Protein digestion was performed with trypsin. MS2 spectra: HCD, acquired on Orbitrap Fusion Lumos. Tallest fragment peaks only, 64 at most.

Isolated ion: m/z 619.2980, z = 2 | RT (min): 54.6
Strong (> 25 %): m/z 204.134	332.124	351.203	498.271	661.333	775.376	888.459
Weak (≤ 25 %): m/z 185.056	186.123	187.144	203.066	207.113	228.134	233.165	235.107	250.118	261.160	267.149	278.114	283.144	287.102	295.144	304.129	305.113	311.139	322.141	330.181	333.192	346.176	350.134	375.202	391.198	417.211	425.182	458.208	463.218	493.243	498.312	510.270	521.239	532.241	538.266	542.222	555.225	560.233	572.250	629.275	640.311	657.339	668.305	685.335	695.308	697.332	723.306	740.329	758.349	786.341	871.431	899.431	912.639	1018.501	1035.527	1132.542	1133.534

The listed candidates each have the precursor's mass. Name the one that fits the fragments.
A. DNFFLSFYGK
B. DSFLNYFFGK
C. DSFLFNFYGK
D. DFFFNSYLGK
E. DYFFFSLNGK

The answer is B, DSFLNYFFGK. Matched b and y ions stand at 1 for A, 11 for B, 7 for C, 1 for D and 1 for E.

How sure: almost certain, 99%
Fragment annotation:
185.06,b2-H2O
186.12,y2-H2O
203.07,b2
204.13,y2
207.11,internal SF-CO
228.13,internal LN
233.17,internal FL-CO
235.11,internal SF
250.12,internal NY-CO
261.16,internal FL
267.15,internal FF-CO
278.11,internal NY
283.14,internal YF-CO
295.14,internal FF
311.14,internal YF
322.14,a3
332.12,b3-H2O
333.19,y3-H2O
350.13,b3
351.20,y3
375.20,internal FLN
391.20,internal LNY
425.18,internal NYF
458.21,internal YFF
463.22,b4
498.27,y4
538.27,internal FLNY
560.23,b5-NH3
572.25,internal NYFF
661.33,y5
740.33,b6
758.35,y6-NH3
775.38,y6
871.43,y7-NH3
888.46,y7
1018.50,y8-NH3
1035.53,y8